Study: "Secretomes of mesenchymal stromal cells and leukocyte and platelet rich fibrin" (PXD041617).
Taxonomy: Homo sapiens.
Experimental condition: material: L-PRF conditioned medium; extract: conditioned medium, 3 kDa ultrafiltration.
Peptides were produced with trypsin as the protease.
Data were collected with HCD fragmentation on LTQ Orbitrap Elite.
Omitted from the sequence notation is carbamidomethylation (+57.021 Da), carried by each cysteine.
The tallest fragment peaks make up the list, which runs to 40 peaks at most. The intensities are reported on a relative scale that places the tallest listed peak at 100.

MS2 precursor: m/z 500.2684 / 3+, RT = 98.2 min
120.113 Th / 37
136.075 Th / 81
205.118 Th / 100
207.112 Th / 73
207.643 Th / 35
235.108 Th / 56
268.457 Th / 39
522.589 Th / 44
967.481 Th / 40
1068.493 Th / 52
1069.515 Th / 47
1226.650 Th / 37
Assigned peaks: [(205.118, "y2 +SV"), (235.108, "b2 +AY"), (967.481, "b8"), (1068.493, "b9 +T"), (207.112, "a2"), (136.075, "Imm-Y")]
Top hit: AYVERYANTLLSV (0.80)
Measured neutral mass: 1497.783 Da